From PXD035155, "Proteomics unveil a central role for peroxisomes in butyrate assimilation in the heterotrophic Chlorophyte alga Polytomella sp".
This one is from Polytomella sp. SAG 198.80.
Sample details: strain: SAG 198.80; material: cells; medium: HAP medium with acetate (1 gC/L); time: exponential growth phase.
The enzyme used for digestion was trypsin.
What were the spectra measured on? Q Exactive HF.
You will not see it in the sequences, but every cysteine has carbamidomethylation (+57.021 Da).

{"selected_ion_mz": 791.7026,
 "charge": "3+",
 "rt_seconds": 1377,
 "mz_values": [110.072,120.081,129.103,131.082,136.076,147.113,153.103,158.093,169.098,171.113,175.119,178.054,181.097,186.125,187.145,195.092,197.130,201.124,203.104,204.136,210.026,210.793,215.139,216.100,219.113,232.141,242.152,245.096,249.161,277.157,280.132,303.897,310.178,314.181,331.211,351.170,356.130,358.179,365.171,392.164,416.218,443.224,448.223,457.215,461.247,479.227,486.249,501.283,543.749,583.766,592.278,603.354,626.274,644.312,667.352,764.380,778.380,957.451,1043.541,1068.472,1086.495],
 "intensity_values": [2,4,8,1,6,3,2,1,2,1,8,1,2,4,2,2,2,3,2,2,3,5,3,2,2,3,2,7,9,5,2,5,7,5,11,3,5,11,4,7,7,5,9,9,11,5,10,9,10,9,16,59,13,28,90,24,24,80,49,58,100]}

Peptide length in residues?
19 residues in total.

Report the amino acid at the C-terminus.
Lysine, K.

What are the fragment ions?
147.113: y1, 310.178: y2, 457.215: y3, 667.352: y5, 1043.541: y8, 644.312: y10++, 486.249: b4, 365.171: b6++, 957.451: b8, 479.227: b8++, 1086.495: b9, 543.749: b9++, 592.278: b10++, 129.103: y1-H2O, 603.354: y5-CH4SO, 778.380: y6-NH3, 1068.472: b9-H2O, 583.766: b10-NH3++, 245.096: int. PM(ox), 392.164: int. PM(ox)F, 110.072: immonium H, 120.081: immonium F, 136.076: immonium Y

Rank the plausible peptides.
KYGHNEIDEPM(ox)FTQPLM(ox)YK (confidence 0.99)

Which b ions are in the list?
b4, b6, b8, b9 and b10.

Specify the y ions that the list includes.
y1, y2, y3, y5, y8 and y10.